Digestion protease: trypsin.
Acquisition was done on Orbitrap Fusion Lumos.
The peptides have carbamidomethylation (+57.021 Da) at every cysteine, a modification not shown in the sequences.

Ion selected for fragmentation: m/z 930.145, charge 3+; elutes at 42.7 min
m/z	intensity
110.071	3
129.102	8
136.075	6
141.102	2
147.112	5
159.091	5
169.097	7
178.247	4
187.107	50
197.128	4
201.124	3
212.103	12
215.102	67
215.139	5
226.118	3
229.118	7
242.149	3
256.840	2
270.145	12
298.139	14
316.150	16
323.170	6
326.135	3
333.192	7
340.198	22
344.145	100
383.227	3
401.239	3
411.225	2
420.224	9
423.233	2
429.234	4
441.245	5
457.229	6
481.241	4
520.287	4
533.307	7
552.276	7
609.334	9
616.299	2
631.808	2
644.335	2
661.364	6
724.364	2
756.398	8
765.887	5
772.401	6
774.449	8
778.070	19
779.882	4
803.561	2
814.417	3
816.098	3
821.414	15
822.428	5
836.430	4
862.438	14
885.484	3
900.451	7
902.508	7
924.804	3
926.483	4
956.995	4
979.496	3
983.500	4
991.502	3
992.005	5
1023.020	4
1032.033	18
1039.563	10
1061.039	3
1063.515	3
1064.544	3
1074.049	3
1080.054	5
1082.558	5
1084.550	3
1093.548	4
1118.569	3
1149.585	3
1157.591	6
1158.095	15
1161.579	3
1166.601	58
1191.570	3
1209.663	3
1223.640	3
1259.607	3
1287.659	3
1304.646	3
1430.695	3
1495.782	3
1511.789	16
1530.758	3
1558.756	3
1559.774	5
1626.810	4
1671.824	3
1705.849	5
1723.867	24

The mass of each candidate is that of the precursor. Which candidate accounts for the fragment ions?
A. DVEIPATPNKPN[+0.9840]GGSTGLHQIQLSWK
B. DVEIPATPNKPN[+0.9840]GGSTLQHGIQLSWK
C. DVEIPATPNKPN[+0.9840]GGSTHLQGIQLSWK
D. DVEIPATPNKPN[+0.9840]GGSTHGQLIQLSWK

A fits best. Match counts for b and y ions: 25 for A, 23 for B, 23 for C and 22 for D.

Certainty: confident, 99%
Identified fragments: 110.071 -> imm H | 129.102 -> y1-H2O | 141.102 -> internal-PA-CO | 147.112 -> y1 | 159.091 -> imm W | 169.097 -> internal-PA | 187.107 -> a2 | 201.124 -> internal-LS | 212.103 -> internal-PN | 215.102 -> b2 | 229.118 -> internal-VE | 242.149 -> internal-QI | 270.145 -> internal-PAT | 316.150 -> a3 | 326.135 -> b3-H2O | 333.192 -> y2 | 340.198 -> internal-PNK | 344.145 -> b3 | 383.227 -> internal-IPAT | 411.225 -> internal-EIPA | 420.224 -> y3 | 429.234 -> a4 | 441.245 -> internal-TPNK | 457.229 -> b4 | 481.241 -> internal-PATPN | 520.287 -> y8++ | 533.307 -> y4 | 552.276 -> internal-PNKPN[+0.9840] | 609.334 -> internal-PATPNK | 644.335 -> y5-NH3 | 661.364 -> y5 | 756.398 -> y14++ | 774.449 -> y6 | 862.438 -> y16++ | 885.484 -> y7-NH3 | 902.508 -> y7 | 926.483 -> y17++ | 983.500 -> y18++ | 1023.020 -> y19-H2O++ | 1032.033 -> y19++ | 1039.563 -> y8 | 1064.544 -> b21++ | 1074.049 -> y20-NH3++ | 1082.558 -> y20++ | 1157.591 -> y22-H2O++ | 1158.095 -> y22-NH3++ | 1166.601 -> y22++ | 1209.663 -> y10 | 1259.607 -> b12-H2O | 1287.659 -> y24++ | 1511.789 -> y14 | 1626.810 -> y15 | 1705.849 -> y16-H2O | 1723.867 -> y16